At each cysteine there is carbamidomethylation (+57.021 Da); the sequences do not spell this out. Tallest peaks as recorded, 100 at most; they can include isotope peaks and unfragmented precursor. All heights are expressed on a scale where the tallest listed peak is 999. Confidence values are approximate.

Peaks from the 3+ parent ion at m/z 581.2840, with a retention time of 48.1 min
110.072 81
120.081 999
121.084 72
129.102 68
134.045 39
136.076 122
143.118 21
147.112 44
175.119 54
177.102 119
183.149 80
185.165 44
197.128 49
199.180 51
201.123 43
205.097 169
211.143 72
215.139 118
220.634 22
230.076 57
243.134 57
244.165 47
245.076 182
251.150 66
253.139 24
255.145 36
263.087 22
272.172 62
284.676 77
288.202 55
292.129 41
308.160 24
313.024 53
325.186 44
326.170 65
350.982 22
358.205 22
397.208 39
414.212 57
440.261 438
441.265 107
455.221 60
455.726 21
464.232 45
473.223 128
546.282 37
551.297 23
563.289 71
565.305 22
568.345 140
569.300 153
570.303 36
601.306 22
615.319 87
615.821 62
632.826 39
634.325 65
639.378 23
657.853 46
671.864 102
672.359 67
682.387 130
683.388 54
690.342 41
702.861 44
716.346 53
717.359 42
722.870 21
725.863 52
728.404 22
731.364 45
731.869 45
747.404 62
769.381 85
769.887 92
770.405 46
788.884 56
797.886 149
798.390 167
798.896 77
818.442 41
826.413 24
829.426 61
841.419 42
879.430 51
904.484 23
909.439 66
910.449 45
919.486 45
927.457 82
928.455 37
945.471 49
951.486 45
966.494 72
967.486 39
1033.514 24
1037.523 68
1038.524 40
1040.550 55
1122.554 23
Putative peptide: FGSADNIAHLKDPLED
Confidence: secure
Modifications: none; Calculated monoisotopic mass: 1740.8319 Da; Precursor mass error: -1.0 ppm; Cleavages seen: 12 of 15; Protein match: Transmembrane and coiled-coil domains protein 2 (TMCC2, O75069); Neutral mass: 1740.830 Da; Order not fixed by the main ion series: N6-I7, K11-D12, P13-L14
Ions assigned:
* 110.07 = imm(H)
* 120.08 = imm(F)
* 121.08 = imm(F) isotope
* 134.05 = y(1)
* 177.10 = a(2)
* 205.10 = b(2)
* 245.08 = y(2)-H2O
* 263.09 = y(2)
* 292.13 = b(3)
* 326.17 = internal DPL
* 473.22 = y(4)
* 632.83 = y(11)^2
* 690.34 = y(12)^2
* 716.35 = y(6)
* 725.86 = y(13)^2
* 731.87 = b(14)-NH3^2
* 769.38 = y(14)^2
* 769.89 = y(14)^2 isotope
* 788.88 = y(15)-H2O^2
* 797.89 = y(15)^2
* 798.39 = y(15)^2 isotope
* 798.90 = y(15)^2 2nd isotope
* 829.43 = y(7)
* 966.49 = y(8)
* 1037.52 = y(9)
* 1038.52 = y(9) isotope

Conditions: Taxonomy: Homo sapiens. MS2 fragmentation method: HCD.